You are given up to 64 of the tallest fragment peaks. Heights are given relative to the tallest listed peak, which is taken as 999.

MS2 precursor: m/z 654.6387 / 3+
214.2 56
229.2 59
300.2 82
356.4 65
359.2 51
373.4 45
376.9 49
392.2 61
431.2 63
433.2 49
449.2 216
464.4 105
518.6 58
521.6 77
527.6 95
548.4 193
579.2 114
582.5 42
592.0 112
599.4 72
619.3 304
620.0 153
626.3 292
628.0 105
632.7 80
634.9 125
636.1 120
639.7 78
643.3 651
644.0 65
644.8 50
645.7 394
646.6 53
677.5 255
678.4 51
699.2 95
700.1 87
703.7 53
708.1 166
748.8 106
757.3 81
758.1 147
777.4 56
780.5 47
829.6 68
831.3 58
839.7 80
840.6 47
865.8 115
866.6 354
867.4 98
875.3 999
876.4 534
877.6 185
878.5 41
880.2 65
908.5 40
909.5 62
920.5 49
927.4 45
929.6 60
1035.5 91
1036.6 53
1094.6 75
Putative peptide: NVAVHC[Carbamidomethyl]VFDNEEVGSGTK
Chance of being right: 0.99
Modifications: carbamidomethylation on C6
Chemical formula: C82H128N24O30S
Calculated monoisotopic mass: 1960.8949 Da
Mass error: -0.3 ppm
Backbone bonds with an ion: 12 of 17
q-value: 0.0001
Order not fixed by the main ion series: N1-V2, V4-V7, G16-T17
Ions assigned:
392.2,y4
449.2,y5
548.4,y6
677.5,y7
920.5,y9
1035.5,y10
518.6,y10^2
592.0,y11^2
839.7,y15^2
875.3,y16^2
214.2,b2
780.5,b7
927.4,b8
464.4,b8^2
579.2,b10^2
643.3,b11^2
708.1,b12^2
757.3,b13^2
829.6,b15^2
908.5,b17^2
431.2,y5-H2O
909.5,b8-H2O
699.2,b12-H2O^2
678.4,y7 iso1
1036.6,y10 iso1

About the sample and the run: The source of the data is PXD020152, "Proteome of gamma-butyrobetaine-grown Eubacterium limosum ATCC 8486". Taxon: Eubacterium limosum. The digest was prepared with trypsin. Acquisition was done on Orbitrap Fusion. Fragments were measured at unit resolution, so match them within 0.5 m/z.